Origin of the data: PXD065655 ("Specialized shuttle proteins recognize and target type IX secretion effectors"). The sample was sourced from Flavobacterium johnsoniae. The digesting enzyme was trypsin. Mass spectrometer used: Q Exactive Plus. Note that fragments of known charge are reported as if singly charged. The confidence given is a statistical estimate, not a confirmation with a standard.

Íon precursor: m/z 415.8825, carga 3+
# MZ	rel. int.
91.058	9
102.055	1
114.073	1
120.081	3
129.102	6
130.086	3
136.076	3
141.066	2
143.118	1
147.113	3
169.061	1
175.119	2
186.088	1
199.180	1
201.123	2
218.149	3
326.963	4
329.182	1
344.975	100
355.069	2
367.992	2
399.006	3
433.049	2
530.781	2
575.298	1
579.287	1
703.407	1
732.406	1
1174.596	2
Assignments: imm(E) (102.055); y1-H2O (129.102); y1-NH3 (130.086); y1 (147.113); b2-NH3 (169.061); b2 (186.088); y2-NH3 (201.123); y2 (218.149); y3-H2O (329.182); y9++ (530.781); y5 (575.298); y10-NH3++ (579.287); y6 (703.407); y10 (1174.596)
Ranking:
- ANDLEKEVEAK (90%)
PTMs: none
Error: +0.7 ppm
Matched intensity: 17%
Bonds covered: 6 of 10
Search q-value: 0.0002
From protein: Fused isobutyryl-CoA mutase (icmF, A5FHG1)
Species: Flavobacterium johnsoniae
Measured neutral mass: 1244.626 Da